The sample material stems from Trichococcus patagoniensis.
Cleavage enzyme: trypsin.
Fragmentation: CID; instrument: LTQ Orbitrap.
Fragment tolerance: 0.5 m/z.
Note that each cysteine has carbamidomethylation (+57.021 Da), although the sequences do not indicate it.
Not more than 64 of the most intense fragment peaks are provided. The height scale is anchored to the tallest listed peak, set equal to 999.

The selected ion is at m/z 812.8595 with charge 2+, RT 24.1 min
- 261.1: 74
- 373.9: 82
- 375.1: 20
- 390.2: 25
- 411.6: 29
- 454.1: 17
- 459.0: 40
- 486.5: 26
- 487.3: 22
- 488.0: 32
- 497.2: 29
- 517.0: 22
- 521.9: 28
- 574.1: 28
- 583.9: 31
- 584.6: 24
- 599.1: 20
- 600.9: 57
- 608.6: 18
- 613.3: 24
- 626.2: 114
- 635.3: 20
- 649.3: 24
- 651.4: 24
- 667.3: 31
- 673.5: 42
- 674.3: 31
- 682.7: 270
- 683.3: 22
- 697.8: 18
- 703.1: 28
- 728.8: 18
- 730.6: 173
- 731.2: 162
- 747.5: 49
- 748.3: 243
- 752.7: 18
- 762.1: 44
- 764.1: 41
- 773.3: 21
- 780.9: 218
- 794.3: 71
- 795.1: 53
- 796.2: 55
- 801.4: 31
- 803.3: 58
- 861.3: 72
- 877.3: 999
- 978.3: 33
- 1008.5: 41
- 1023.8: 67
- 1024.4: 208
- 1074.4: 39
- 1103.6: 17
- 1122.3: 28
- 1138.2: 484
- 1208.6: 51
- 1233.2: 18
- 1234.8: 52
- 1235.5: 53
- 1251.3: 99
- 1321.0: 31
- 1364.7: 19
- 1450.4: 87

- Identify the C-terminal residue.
  Arginine [R].

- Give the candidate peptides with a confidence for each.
  MEILNM(+15.99)PEEM(+15.99)AER
ID confidence: 99%
Alternatives: n/a

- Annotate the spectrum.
  261.1 b2
373.9 b3
375.1 y3
459.0 a4
521.9 y4
626.2 y10(2+)
682.7 y11(2+)
731.2 b6-NH3
748.3 b6
762.1 y6-H2O
877.3 y7
1024.4 y8
1138.2 y9
1251.3 y10
1450.4 b12

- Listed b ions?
  b2, b3, b6 and b12.

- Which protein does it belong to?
  Iron-regulated ABC transporter ATPase subunit SufC (C8U37_1126, A0A2T5IIU6), residues 128 to 140.

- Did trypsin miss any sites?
  The peptide contains none.